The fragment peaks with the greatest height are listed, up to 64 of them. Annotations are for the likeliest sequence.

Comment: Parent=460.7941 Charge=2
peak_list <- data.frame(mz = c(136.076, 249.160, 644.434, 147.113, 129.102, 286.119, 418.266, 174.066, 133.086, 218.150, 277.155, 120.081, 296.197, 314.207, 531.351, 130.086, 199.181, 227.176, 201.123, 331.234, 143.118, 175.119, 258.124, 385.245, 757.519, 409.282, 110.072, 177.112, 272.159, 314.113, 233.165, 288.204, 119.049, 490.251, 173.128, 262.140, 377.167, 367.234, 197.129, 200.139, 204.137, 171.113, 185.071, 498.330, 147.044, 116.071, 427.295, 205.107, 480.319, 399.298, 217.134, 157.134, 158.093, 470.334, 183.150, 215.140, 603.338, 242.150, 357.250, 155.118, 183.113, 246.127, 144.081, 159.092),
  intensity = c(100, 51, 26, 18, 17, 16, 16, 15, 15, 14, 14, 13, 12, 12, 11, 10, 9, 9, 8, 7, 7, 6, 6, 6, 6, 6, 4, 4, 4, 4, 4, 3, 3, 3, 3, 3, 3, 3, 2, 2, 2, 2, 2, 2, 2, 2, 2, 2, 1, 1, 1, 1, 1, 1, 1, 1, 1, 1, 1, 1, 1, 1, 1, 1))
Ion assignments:
y1-H2O: 129.102
y1-NH3: 130.086
imm Y: 136.076
y1: 147.113
int. LL-CO: 199.181
y2-H2O: 200.139
y2-NH3: 201.123
y2: 218.150
int. LL: 227.176
a2: 249.160
int. SLA: 272.159
b2: 277.155
y3-NH3: 314.207
y3: 331.234
int. LSLA: 385.245
y4: 418.266
int. LLLS: 427.295
y5: 531.351
y6: 644.434
y7: 757.519
Suggested sequence: YLLLSLAK
Confidence in the match: 0.99
Formula: C45H77N9O11
Share of listed intensity explained: 67%
Bonds covered: 7 of 7
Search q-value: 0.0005
Observed mass: 919.574 Da
Peptide ends: one end was not made by the enzyme

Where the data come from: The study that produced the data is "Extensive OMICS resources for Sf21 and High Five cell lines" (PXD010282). The study covers Spodoptera frugiperda and Trichoplusia ni. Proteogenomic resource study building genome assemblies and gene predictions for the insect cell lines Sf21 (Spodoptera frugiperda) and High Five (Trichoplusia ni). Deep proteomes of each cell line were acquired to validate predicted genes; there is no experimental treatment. The sample: strain: Sf21; material: cells; extract: tryptic peptides, high pH reversed-phase prefractionated; method: MaxQuant Andromeda peak list, HCD FTMS. Peptides were produced with trypsin as the protease. Fragments with a clear isotope pattern were recalculated as singly charged ions.